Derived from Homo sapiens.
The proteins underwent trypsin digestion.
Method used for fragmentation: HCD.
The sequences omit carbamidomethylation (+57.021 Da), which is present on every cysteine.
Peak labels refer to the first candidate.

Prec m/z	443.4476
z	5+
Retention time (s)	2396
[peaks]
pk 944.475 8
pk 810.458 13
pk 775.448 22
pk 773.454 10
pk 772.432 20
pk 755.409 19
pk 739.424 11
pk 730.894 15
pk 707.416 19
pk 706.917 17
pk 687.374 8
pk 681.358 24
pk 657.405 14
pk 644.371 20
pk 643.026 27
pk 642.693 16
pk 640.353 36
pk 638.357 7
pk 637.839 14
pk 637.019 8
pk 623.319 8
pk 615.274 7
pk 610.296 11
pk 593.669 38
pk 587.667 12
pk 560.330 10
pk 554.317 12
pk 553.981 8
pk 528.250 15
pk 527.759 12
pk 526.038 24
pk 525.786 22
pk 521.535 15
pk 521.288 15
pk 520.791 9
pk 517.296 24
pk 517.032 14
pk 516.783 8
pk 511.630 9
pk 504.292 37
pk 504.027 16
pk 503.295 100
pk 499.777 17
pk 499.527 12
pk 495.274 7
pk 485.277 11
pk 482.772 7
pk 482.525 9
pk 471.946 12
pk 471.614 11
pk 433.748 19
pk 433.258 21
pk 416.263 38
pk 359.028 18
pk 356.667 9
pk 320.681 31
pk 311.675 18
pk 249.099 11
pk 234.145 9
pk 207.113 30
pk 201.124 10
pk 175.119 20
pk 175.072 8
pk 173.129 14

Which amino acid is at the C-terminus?
Arginine (R)

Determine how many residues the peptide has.
Length: 20 residues.

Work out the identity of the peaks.
175.119  y1 +R
416.263  y4 +GIA
503.295  y5 +S
640.353  y6 +H
320.681  y6++
739.424  y7 +V
810.458  y8 +A
560.330  y11++ +PVI
706.917  y13++ +HR
471.614  y13+++
775.448  y14++ +H
517.296  y14+++
593.669  y16+++ +TQ
642.693  y17+++ +F
201.124  b2 +LS
311.675  y6-H2O++
173.129  a2
175.072  internal SS
471.946  y13+++ isotope
643.026  y17+++ isotope
707.416  y13++ isotope

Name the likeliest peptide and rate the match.
* LSSFTQHHRPVIAVHSGIAR, very strong

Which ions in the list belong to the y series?
y1, y4, y5, y6, y7, y8, y11, y13, y14, y16 and y17.